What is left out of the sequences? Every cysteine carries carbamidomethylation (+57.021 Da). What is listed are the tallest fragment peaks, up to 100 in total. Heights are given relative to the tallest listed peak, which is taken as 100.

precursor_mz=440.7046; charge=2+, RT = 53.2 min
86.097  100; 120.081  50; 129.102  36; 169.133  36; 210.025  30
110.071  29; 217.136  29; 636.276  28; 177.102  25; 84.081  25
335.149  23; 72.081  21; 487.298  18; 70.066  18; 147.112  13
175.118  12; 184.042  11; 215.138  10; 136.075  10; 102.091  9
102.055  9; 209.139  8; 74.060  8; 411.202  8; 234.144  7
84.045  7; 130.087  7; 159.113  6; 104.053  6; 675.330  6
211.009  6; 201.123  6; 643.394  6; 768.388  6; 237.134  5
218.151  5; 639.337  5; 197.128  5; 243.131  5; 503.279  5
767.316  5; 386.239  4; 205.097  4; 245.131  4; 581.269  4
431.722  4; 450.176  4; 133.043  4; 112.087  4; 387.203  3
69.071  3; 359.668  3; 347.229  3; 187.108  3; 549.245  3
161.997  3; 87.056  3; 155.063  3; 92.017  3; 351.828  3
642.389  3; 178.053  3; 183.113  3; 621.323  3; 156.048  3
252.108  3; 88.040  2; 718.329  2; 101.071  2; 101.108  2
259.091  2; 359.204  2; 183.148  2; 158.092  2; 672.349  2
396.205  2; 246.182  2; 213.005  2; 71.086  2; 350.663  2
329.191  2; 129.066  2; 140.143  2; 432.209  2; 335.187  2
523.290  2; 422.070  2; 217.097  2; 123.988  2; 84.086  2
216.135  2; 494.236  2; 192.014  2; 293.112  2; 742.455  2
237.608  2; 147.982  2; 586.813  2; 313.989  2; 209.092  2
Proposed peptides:
1) LMSVDCR [almost certain, 99%]
Modifications: only the fixed ones; Monoisotopic mass: 879.3943 Da; Mass error: +0.4 ppm; Share of listed intensity explained: 30%; Bonds covered: 6 of 6; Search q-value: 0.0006; Neutral mass: 879.395 Da; Order not shown by the fragments: none
Peak labels: 72.081 = imm. V, 86.097 = imm. L/I, 88.040 = imm. D, 104.053 = imm. M, 112.087 = imm. R-NH3, 133.043 = imm. C(cam), 158.092 = y1-NH3, 175.118 = y1, 217.136 = a2, 245.131 = b2, 335.149 = y2, 450.176 = y3, 549.245 = y4, 636.276 = y5, 767.316 = y6

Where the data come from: The study covers Homo sapiens and Mus musculus. Enzyme: trypsin. Data acquired on Q Exactive.